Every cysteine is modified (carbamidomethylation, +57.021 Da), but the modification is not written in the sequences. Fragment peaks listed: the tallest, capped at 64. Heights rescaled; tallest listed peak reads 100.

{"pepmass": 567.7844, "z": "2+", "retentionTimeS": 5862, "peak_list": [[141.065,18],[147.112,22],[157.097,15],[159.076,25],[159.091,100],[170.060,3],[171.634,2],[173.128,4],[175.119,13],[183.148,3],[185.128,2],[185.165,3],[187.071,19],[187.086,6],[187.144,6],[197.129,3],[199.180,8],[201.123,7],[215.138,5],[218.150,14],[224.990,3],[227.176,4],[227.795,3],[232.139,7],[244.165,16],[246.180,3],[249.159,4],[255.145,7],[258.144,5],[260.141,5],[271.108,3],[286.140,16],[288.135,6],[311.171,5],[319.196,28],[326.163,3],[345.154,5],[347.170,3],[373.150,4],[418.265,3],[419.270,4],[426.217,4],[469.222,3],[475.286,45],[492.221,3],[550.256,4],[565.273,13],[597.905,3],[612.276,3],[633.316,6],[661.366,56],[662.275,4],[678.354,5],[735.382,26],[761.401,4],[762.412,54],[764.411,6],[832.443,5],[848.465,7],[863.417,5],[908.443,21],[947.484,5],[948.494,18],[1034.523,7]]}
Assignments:
147.112  y1
157.097  internal GV
159.076  a2
159.091  Imm-W
187.071  b2
201.123  y2-17
218.150  y2
258.144  internal GVT
260.141  internal WT-28
288.135  internal WT
319.196  y3
345.154  a3
373.150  b3
418.265  y4
475.286  y5
661.366  y6
762.412  y7
948.494  y8
Ranked matches:
  GEWTWGVTAK | very high
Formula: C53H75N13O15
Calculated mass: 1133.5506 Da
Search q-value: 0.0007
Source protein: Major outer membrane protein (Bd0427, Q6MQN4)
Location: 126-135
Termini: one end was not made by the enzyme
Stretches of unproven order: G1-E2

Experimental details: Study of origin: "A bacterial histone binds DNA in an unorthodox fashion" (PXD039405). Conditions of this sample: organism: Bdellovibrio bacteriovorus; material: cells; extract: whole cell extract; method: Q Exactive, HCD, 120 min gradient. Enzyme used for proteolysis: trypsin. Fragmentation mode: HCD.